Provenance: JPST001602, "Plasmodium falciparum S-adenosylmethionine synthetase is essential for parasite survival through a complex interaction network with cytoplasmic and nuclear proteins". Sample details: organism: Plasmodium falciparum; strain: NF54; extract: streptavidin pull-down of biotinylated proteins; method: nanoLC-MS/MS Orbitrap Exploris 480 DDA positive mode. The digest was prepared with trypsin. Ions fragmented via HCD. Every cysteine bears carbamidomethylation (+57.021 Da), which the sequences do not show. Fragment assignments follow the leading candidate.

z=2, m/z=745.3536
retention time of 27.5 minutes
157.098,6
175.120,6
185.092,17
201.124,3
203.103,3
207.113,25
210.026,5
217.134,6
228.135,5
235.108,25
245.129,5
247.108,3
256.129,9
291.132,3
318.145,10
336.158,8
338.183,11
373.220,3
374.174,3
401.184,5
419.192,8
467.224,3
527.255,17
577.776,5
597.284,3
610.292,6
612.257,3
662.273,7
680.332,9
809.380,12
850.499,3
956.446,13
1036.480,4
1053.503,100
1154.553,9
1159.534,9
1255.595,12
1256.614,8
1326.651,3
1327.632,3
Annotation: 175.120 [y1], 185.092 [int. TT-H2O], 203.103 [int. TT], 207.113 [a2], 217.134 [int. PF-CO], 235.108 [b2], 245.129 [int. PF], 318.145 [b3-H2O], 336.158 [b3], 338.183 [y2], 374.174 [int. PFE], 419.192 [b4-H2O], 467.224 [y3], 527.255 [y8^2], 577.776 [y9^2], 680.332 [y5], 809.380 [y6], 956.446 [y7], 1036.480 [y8-NH3], 1053.503 [y8], 1154.553 [y9], 1255.595 [y10], 1326.651 [y11]
Proposed peptide: YATTPFENVEYR [0.99]
Modifications: none
Formula: C68H96N16O22
Error: +2.8 ppm
Explained intensity: 79%
Backbone bonds with an ion: 10 of 11
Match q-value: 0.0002
Observed mass: 1488.693 Da
Stretches of unproven order: N8-V9